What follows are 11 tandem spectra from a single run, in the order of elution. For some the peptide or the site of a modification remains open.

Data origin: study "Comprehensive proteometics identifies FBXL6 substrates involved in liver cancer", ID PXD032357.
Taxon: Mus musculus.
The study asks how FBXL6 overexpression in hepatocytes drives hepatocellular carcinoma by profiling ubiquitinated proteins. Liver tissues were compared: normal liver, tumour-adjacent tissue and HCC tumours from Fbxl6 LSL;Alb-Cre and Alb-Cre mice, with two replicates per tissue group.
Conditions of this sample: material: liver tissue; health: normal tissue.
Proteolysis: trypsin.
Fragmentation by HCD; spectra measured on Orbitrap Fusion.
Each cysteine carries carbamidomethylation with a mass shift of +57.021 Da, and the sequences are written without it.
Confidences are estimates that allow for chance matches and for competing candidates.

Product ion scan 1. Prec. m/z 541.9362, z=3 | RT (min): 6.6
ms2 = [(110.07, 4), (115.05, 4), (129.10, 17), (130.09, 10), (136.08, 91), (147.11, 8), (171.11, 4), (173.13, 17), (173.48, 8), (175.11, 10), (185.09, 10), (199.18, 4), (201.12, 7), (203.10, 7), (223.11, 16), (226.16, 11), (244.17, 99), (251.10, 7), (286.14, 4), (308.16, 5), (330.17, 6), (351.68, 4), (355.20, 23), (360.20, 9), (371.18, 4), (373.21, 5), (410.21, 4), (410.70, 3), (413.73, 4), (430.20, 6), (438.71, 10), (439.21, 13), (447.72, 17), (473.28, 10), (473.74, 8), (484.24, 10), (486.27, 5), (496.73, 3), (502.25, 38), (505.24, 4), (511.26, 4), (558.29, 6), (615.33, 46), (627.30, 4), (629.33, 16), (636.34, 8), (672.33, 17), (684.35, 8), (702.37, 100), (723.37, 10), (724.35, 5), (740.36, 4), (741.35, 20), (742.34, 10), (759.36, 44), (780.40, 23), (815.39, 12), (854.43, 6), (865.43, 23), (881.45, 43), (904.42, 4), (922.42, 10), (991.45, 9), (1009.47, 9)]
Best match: K(gg)KDEGSYSLEEPK (about even, 55%); alternatively KK(gg)DEGSYSLEEPK (about even, 45%)
Peak identities, assuming the first: y1 at 147.11 | y2 at 244.17 | y3 at 373.21 | y4 at 502.25 | y5 at 615.33 | y6 at 702.37 | y6++ at 351.68 | y7 at 865.43 | b3 at 486.27 | b4++ at 308.16 | b5 at 672.33 | b6 at 759.36 | b7 at 922.42 | b8 at 1009.47 | b8++ at 505.24 | y1-H2O at 129.10 | y1-NH3 at 130.09 | y2-H2O at 226.16 | y3-H2O at 355.20 | y4-H2O at 484.24 | y6-H2O at 684.35 | b6-H2O at 741.35 | b6-NH3 at 742.34 | b6-H2O++ at 371.18 | b7-H2O at 904.42 | b8-H2O at 991.45 | b8-NH3++ at 496.73 | internal SL-CO at 173.13 | internal SL at 201.12 | internal SY-CO at 223.11 | internal SY at 251.10 | internal SLE at 330.17 | Imm-Y at 136.08

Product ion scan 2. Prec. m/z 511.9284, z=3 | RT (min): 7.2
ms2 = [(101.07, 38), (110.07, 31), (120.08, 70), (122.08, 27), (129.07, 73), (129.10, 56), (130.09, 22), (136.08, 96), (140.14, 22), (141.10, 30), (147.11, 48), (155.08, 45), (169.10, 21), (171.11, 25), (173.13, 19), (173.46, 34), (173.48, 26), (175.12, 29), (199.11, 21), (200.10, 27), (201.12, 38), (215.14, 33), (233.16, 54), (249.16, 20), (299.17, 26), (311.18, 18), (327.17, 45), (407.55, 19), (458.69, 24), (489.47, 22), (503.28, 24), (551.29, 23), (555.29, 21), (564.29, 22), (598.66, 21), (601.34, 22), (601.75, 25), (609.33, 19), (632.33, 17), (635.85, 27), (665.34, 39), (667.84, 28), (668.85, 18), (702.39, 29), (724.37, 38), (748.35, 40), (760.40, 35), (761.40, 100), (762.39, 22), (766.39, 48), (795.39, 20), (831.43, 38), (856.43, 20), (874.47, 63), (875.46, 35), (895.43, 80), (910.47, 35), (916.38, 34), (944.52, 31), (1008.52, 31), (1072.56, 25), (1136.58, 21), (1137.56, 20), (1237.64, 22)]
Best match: GAAPTGAIETTM(ox)K(gg)R (almost certain, 99%)
Peak identities: y1 at 175.12 | y3 at 564.29 | y4 at 665.34 | y5 at 766.39 | y6 at 895.43 | y7 at 1008.52 | y9 at 1136.58 | y10 at 1237.64 | y11++ at 667.84 | b2 at 129.07 | b3 at 200.10 | y4-CH4SO at 601.34 | y5-CH4SO at 702.39 | y6-CH4SO at 831.43 | y7-CH4SO at 944.52 | a2 at 101.07 | internal APTG at 327.17

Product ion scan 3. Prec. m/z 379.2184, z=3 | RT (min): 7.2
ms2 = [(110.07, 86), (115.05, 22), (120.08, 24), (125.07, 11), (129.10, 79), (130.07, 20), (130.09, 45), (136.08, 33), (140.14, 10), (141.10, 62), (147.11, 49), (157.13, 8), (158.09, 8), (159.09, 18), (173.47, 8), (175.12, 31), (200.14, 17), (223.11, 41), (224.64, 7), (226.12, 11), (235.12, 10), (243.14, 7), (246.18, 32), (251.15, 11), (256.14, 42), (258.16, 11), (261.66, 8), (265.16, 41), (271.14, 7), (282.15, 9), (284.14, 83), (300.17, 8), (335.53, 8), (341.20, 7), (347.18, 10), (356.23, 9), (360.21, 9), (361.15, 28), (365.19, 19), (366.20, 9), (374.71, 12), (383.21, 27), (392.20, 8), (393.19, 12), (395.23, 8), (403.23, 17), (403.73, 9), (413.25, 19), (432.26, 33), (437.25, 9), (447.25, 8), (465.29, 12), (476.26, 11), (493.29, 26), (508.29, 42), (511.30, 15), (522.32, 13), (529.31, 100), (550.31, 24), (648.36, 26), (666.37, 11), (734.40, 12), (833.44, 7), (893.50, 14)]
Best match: K(gg)NIHPWVK (almost certain, 99%)
Peak identities: y1 at 147.11 | y2 at 246.18 | y3 at 432.26 | y4 at 529.31 | y4++ at 265.16 | y5 at 666.37 | y7 at 893.50 | y7++ at 447.25 | y1-H2O at 129.10 | y1-NH3 at 130.09 | y4-H2O at 511.30 | internal NIH at 365.19 | internal PWV at 383.21 | Imm-H at 110.07 | Imm-W at 159.09

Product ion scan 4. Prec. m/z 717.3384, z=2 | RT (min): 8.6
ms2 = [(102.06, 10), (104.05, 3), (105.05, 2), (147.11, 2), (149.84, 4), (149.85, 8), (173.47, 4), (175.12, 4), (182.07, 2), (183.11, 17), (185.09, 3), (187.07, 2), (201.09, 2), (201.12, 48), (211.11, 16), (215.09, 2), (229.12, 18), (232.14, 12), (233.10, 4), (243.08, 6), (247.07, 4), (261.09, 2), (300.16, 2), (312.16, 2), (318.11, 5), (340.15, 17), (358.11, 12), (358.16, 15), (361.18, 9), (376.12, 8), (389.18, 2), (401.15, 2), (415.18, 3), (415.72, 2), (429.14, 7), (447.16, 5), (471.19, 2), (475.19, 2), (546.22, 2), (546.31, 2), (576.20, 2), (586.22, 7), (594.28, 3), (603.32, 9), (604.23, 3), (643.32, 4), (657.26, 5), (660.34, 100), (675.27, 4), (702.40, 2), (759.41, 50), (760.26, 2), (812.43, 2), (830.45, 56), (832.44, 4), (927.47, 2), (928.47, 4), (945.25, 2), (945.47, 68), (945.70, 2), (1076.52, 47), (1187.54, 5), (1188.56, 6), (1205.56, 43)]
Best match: EVEMDAVGK(gg)EGR (almost certain, 99%)
Peak identities: y1 at 175.12 | y2 at 232.14 | y3 at 361.18 | y4 at 603.32 | y5 at 660.34 | y6 at 759.41 | y7 at 830.45 | y7++ at 415.72 | y8 at 945.47 | y9 at 1076.52 | y10 at 1205.56 | b2 at 229.12 | b3 at 358.16 | b5 at 604.23 | b6 at 675.27 | y5-NH3 at 643.32 | y7-H2O at 812.43 | y8-H2O at 927.47 | y10-H2O at 1187.54 | b2-H2O at 211.11 | b3-H2O at 340.15 | b4-H2O at 471.19 | b5-H2O at 586.22 | b6-H2O at 657.26 | a1 at 102.06 | a2 at 201.12 | internal DA at 187.07 | internal EM-CO at 233.10 | internal EM-H2O at 243.08 | internal MD at 247.07 | internal EM at 261.09 | internal MDA at 318.11 | internal EMD-H2O at 358.11 | internal EMD at 376.12 | internal EMDA at 447.16 | Imm-M at 104.05

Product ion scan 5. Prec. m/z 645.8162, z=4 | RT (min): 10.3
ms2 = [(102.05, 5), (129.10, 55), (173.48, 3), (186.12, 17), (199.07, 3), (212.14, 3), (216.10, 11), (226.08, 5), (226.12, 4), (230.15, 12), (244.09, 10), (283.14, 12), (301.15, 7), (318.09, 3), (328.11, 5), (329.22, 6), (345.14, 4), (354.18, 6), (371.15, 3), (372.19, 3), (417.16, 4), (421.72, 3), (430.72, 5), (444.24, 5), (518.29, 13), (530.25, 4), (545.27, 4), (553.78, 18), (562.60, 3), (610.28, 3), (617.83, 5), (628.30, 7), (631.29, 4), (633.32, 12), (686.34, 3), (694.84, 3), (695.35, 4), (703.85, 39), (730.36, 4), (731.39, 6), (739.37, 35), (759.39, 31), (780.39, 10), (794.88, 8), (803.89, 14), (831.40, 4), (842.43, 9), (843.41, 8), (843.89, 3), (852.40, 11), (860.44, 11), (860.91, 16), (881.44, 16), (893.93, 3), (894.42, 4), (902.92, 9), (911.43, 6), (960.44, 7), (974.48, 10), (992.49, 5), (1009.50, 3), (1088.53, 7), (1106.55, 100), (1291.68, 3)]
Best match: TKVDSDITNEADGKPQTFDK(gg)EK (almost certain, 98%)
Peak identities: y3 at 518.29 | y4 at 633.32 | y5 at 780.39 | y6 at 881.44 | y7 at 1009.50 | y8 at 1106.55 | y8++ at 553.78 | y9++ at 617.83 | y10 at 1291.68 | y11++ at 703.85 | y12++ at 739.37 | y13++ at 803.89 | y14++ at 860.91 | y15++ at 911.43 | b2 at 230.15 | b3 at 329.22 | b4 at 444.24 | b7 at 759.39 | b8 at 860.44 | b8++ at 430.72 | b9 at 974.48 | y1-H2O at 129.10 | y8-H2O at 1088.53 | y8-NH3++ at 545.27 | y11-H2O++ at 694.84 | y12-H2O++ at 730.36 | y13-H2O++ at 794.88 | y14-NH3++ at 852.40 | y15-NH3++ at 902.92 | b2-H2O at 212.14 | b6-H2O at 628.30 | b8-H2O at 842.43 | b8-NH3 at 843.41 | b8-H2O++ at 421.72 | a7 at 731.39 | internal GK at 186.12 | internal TN at 216.10 | internal NE-H2O at 226.08 | internal PQ at 226.12 | internal NE at 244.09 | internal DGK at 301.15 | internal DSD at 318.09 | internal TNE at 345.14 | internal K(gg)E-H2O at 354.18 | internal K(gg)E at 372.19 | internal PQTFDK(gg) at 831.40 | Imm-E at 102.05 | y11-H2O++ iso1 at 695.35

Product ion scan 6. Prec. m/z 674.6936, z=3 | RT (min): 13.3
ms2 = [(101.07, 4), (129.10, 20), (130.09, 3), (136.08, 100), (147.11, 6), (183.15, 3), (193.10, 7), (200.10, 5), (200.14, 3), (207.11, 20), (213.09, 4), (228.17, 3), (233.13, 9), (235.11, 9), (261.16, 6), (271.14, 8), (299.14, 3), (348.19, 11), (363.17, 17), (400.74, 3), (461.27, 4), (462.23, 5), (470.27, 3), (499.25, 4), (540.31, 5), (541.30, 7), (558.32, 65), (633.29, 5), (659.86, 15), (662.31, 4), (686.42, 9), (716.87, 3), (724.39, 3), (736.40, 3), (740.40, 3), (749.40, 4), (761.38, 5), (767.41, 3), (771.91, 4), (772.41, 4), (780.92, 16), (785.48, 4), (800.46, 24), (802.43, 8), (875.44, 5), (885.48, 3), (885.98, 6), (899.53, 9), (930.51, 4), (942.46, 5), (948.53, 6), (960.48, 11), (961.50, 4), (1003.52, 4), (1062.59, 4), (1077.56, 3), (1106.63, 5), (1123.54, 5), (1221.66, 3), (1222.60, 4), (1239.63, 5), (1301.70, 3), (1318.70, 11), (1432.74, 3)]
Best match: YAQVKPDGTYVK(gg)PLSNK (almost certain, 99%)
Peak identities: y1 at 147.11 | y2 at 261.16 | y3 at 348.19 | y4 at 461.27 | y5 at 558.32 | y6 at 800.46 | y6++ at 400.74 | y7 at 899.53 | y8 at 1062.59 | y12 at 1432.74 | y12++ at 716.87 | y13++ at 780.92 | b2 at 235.11 | b3 at 363.17 | b4 at 462.23 | b9 at 960.48 | b10 at 1123.54 | b11 at 1222.60 | y1-H2O at 129.10 | y1-NH3 at 130.09 | y5-H2O at 540.31 | y5-NH3 at 541.30 | y13-H2O++ at 771.91 | y15-H2O++ at 885.48 | y15-NH3++ at 885.98 | b9-H2O at 942.46 | a2 at 207.11 | internal AQ at 200.10 | internal PD at 213.09 | internal VK at 228.17 | Imm-Q at 101.07 | Imm-Y at 136.08 | y13-H2O++ iso1 at 772.41

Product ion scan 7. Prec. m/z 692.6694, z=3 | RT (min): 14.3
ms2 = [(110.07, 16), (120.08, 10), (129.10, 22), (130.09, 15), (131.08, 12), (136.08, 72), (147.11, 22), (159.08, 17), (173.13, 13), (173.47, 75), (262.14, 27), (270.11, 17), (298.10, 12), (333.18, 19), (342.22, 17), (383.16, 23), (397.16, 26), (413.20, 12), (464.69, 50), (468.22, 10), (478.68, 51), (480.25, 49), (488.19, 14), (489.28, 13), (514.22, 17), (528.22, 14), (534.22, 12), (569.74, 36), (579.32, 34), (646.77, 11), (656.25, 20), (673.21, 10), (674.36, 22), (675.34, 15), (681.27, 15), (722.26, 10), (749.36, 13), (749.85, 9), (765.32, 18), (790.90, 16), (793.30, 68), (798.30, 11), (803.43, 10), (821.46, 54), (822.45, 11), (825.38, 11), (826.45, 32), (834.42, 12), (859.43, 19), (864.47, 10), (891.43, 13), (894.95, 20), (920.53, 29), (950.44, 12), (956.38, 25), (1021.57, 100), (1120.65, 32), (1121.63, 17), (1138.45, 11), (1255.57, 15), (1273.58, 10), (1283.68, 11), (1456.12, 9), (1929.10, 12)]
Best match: ASEAHCHYVTVK(gg)VFADK (almost certain, 99%)
Peak identities: y1 at 147.11 | y2 at 262.14 | y3 at 333.18 | y4 at 480.25 | y5 at 579.32 | y6 at 821.46 | y7 at 920.53 | y8 at 1021.57 | y9 at 1120.65 | y10 at 1283.68 | y12++ at 790.90 | y13++ at 859.43 | y14++ at 894.95 | b2 at 159.08 | b6 at 656.25 | b7 at 793.30 | b7++ at 397.16 | b8 at 956.38 | b8++ at 478.68 | b9++ at 528.22 | b11 at 1255.57 | b12++ at 749.36 | y1-H2O at 129.10 | y1-NH3 at 130.09 | y6-H2O at 803.43 | b3-H2O at 270.11 | b10-H2O++ at 569.74 | a2 at 131.08 | internal HC at 298.10 | internal VK(gg) at 342.22 | Imm-H at 110.07 | Imm-F at 120.08 | Imm-Y at 136.08

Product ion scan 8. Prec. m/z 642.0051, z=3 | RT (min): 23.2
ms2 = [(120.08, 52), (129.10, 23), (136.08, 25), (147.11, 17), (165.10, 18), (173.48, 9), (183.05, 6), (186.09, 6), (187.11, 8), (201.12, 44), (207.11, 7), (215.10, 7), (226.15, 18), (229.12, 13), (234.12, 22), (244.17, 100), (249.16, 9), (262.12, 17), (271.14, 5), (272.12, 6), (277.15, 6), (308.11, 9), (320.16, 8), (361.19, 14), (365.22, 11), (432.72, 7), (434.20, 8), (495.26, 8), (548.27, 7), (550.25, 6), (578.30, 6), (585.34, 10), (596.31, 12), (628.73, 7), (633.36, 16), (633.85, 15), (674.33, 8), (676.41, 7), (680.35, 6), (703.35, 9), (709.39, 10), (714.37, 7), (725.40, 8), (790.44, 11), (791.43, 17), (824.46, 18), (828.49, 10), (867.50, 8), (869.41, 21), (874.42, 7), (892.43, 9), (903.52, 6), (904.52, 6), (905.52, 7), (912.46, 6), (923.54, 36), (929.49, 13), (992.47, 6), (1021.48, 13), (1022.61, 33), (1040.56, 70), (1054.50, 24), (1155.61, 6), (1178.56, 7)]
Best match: FCK(gg)KDVELNGVYIPK (more likely than not, 70%); alternatively FCKK(gg)DVELNGVYIPK (less likely, 30%)
Peak identities, assuming the first: y1 at 147.11 | y2 at 244.17 | y6 at 676.41 | y7 at 790.44 | y8 at 903.52 | b2 at 308.11 | b6 at 892.43 | b7 at 1021.48 | y1-H2O at 129.10 | y2-H2O at 226.15 | b6-H2O at 874.42 | internal NGV at 271.14 | internal GVY at 320.16 | internal NGVY at 434.20 | Imm-F at 120.08 | Imm-Y at 136.08 | y8 iso1 at 904.52 | y8 iso2 at 905.52

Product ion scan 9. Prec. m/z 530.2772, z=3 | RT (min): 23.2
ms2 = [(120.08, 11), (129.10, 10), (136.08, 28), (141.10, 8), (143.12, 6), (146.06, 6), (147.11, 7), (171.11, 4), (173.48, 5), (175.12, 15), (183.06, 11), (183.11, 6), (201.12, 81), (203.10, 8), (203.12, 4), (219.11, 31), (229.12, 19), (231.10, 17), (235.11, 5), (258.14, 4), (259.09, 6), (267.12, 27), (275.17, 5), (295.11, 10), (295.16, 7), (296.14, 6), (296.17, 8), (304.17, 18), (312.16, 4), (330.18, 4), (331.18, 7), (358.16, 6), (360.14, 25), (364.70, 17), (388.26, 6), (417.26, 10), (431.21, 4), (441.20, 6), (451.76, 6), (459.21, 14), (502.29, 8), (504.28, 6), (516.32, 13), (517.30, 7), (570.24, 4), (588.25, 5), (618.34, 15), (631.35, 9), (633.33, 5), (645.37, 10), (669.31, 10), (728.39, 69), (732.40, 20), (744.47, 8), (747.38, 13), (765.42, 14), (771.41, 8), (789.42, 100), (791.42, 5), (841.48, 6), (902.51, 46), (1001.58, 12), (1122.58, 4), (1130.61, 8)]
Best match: DLTEEVIGSEVK(gg)R (almost certain, 99%)
Peak identities: y1 at 175.12 | y2 at 417.26 | y3 at 516.32 | y4 at 645.37 | y5 at 732.40 | y6 at 789.42 | y7 at 902.51 | y7++ at 451.76 | y8 at 1001.58 | y9 at 1130.61 | b2 at 229.12 | b4 at 459.21 | b5 at 588.25 | y6-H2O at 771.41 | y12-H2O++ at 728.39 | b3-H2O at 312.16 | b4-H2O at 441.20 | b5-H2O at 570.24 | b6-H2O at 669.31 | a2 at 201.12 | a4 at 431.21 | internal IG-CO at 143.12 | internal IG at 171.11 | internal TE-CO at 203.10 | internal TE at 231.10 | internal IGS at 258.14 | internal EE at 259.09 | internal EEV at 358.16 | internal TEE at 360.14

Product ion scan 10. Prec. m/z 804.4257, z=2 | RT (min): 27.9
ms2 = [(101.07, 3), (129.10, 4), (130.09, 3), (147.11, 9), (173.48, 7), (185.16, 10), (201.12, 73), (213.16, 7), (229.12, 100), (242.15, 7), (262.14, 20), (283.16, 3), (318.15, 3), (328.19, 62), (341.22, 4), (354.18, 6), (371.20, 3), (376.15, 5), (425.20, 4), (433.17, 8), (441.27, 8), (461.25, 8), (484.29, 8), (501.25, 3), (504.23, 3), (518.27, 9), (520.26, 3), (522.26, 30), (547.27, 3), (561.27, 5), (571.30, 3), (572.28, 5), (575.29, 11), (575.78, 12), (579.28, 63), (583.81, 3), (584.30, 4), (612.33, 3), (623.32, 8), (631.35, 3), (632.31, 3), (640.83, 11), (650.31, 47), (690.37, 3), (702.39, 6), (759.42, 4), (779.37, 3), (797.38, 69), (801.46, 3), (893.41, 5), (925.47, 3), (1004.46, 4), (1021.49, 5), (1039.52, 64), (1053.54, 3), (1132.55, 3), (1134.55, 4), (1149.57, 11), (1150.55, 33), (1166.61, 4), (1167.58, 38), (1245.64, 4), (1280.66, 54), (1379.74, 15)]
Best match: DIVLQK(gg)FAGPYDK (almost certain, 99%)
Peak identities: y1 at 147.11 | y2 at 262.14 | y3 at 425.20 | y4 at 522.26 | y5 at 579.28 | y6 at 650.31 | y7 at 797.38 | y8 at 1039.52 | y8++ at 520.26 | y9 at 1167.58 | y9++ at 584.30 | y10 at 1280.66 | y10++ at 640.83 | y11 at 1379.74 | y11++ at 690.37 | b2 at 229.12 | b3 at 328.19 | b4 at 441.27 | y1-H2O at 129.10 | y1-NH3 at 130.09 | y5-H2O at 561.27 | y6-H2O at 632.31 | y7-H2O at 779.37 | y9-H2O at 1149.57 | y9-NH3 at 1150.55 | y9-H2O++ at 575.29 | y9-NH3++ at 575.78 | b10-NH3 at 1166.61 | b10-NH3++ at 583.81 | a2 at 201.12 | internal IV-CO at 185.16 | internal IV at 213.16 | internal LQ at 242.15 | internal GPY at 318.15 | internal VLQ at 341.22 | internal QK(gg) at 371.20 | internal PYD at 376.15 | internal GPYD at 433.17 | internal K(gg)FA at 461.25 | internal LQK(gg) at 484.29 | internal QK(gg)F at 518.27 | internal LQK(gg)F at 631.35 | Imm-Q at 101.07

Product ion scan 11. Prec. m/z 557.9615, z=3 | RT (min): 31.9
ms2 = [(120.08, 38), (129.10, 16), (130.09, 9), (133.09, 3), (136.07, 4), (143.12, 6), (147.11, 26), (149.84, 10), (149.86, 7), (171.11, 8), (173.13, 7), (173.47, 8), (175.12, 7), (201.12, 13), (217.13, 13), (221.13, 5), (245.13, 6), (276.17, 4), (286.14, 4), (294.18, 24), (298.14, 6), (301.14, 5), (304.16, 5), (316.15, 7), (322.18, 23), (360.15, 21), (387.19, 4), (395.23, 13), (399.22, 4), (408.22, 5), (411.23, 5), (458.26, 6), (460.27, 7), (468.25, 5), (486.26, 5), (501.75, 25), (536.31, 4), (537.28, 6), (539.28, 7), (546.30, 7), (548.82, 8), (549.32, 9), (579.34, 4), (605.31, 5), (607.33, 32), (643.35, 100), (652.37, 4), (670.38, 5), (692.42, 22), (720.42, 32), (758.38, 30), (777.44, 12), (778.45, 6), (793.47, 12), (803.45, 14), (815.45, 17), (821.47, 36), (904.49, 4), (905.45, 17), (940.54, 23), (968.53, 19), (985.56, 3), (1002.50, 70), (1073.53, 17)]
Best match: LGLDSLAPFDPK(gg)ER (almost certain, 99%)
Peak identities: y1 at 175.12 | y2 at 304.16 | y3 at 546.30 | y4 at 643.35 | y4++ at 322.18 | y5 at 758.38 | y6 at 905.45 | y7 at 1002.50 | y7++ at 501.75 | y8 at 1073.53 | y8++ at 537.28 | b2 at 171.11 | b4 at 399.22 | b5 at 486.26 | b7 at 670.38 | b5-H2O at 468.25 | b7-H2O at 652.37 | a2 at 143.12 | a5 at 458.26 | internal SL-CO at 173.13 | internal SL at 201.12 | internal PF-CO at 217.13 | internal PF at 245.13 | internal GLD at 286.14 | internal LDS-H2O at 298.14 | internal LDS at 316.15 | internal PFD at 360.15 | internal DSLA at 387.19 | Imm-F at 120.08
Probable second peptide in the scan: RGFVFITFK (2+, m/z 557.82): y1 at 147.11 | y2 at 294.18 | y3 at 395.23 | b4 at 460.27 | b5 at 607.33 | b6 at 720.42 | b7 at 821.47 | b8 at 968.53